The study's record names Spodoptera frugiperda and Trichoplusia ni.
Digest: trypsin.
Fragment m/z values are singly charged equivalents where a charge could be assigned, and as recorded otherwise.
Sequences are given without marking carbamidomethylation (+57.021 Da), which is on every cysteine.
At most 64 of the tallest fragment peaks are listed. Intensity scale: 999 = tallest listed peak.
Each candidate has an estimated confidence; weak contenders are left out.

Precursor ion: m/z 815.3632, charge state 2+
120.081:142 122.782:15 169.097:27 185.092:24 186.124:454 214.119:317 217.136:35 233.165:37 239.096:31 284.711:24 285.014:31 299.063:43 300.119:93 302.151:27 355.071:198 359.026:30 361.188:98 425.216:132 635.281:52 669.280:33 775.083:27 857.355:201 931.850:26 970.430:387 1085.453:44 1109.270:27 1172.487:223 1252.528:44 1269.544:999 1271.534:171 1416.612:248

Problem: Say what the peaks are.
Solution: 425.216 is y3 +YSR | 669.280 is y5 +ED | 857.355 is y7 +GM | 970.430 is y8 +L | 1085.453 is y9 +D | 1172.487 is y10 +S | 1269.544 is y11 +P | 635.281 is y11^2+ | 1416.612 is y12 +F | 214.119 is b2 +NV | 361.188 is b3 +F | 1252.528 is y11-17 | 186.124 is a2 | 185.092 is PS internal | 300.119 is PSD internal | 302.151 is LGM internal | 120.081 is imm(F)

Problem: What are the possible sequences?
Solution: NVFPSDLGMEDYSR
Certainty: 99%

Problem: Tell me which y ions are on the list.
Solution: y3, y5, y7, y8, y9, y10, y11 and y12.

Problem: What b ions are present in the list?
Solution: b2 and b3.

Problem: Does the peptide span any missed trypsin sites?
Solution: There are none.

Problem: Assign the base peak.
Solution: That's y11 at m/z 1269.544, in other words the last 11 residues (PSDLGMEDYSR), charge 1+.